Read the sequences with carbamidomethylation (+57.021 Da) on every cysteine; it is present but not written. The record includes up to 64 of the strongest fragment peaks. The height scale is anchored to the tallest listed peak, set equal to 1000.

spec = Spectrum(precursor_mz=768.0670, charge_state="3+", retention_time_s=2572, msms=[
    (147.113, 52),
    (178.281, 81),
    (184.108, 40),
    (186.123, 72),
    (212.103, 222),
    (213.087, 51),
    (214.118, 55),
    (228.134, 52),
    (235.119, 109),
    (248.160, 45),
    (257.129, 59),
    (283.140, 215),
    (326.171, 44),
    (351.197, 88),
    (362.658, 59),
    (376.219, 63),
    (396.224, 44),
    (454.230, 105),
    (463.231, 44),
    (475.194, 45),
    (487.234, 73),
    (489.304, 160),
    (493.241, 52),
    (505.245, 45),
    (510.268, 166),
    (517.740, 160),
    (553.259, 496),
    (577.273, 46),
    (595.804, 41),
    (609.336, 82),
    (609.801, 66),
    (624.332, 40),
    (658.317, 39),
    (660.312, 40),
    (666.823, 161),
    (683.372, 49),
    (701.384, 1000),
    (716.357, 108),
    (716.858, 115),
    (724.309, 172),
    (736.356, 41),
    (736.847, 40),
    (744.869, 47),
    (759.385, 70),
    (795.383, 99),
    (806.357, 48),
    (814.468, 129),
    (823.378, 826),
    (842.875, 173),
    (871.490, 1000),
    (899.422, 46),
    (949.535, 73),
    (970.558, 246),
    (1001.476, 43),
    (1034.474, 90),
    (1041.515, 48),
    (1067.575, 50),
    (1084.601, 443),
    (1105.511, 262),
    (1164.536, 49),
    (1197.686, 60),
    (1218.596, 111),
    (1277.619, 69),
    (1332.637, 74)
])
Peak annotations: 147.113 y1 +K | 248.160 y2 +T | 376.219 y3 +Q | 489.304 y4 +L | 701.384 y6 +PD | 351.197 y6++ | 814.468 y7 +L | 871.490 y8 +G | 970.558 y9 +V | 1084.601 y10 +N | 1197.686 y11 +L | 235.119 b2 +PH | 463.231 b4 +LD | 577.273 b5 +N | 724.309 b6 +M[Oxidation] | 362.658 b6++ | 823.378 b7 +V | 1034.474 b9 +PN | 517.740 b9++ | 1105.511 b10 +A | 553.259 b10++ | 1218.596 b11 +L | 609.801 b11++ | 1332.637 b12 +N | 666.823 b12++ | 716.357 b13++ +V | 744.869 b14++ +G | 683.372 y6-H2O | 1067.575 y10-NH3 | 660.312 b6-CH4SO | 806.357 b7-NH3 | 1041.515 b10-CH4SO | 736.356 b14-NH3++ | 795.383 a7 | 184.108 internal PN-CO | 186.123 internal NV-CO | 212.103 internal PN | 213.087 internal PD | 214.118 internal NV | 228.134 internal LN | 283.140 internal PNA | 326.171 internal LPD | 396.224 internal PNAL | 454.230 internal PDLQ | 510.268 internal PNALN | 609.336 internal PNALNV | 716.858 b13++ isotope
Rank 1: PHLDNM[Oxidation]VPNALNVGLPDLQTK
Estimated confidence: 99%
Other contenders: -
Mods: oxidation on M6 | Molecular formula: C100H164N28O32S | Mass error: +0.2 ppm | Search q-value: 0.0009 | Protein: Trinucleotide repeat-containing gene 6B protein (TNRC6B, Q9UPQ9) | Taxon: Homo sapiens | Precursor neutral mass: 2301.179 Da | Residues whose order the peaks leave open: P1-H2, L3-D4, P8-N9, P16-D17

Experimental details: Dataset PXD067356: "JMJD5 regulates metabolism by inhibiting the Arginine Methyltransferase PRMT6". Organisms in this study: Homo sapiens and Mus musculus. The sample: genotype: JMJD5 wild type. Proteolysis: trypsin. The measurements used Orbitrap Fusion Lumos as the mass spectrometer and HCD for fragmentation.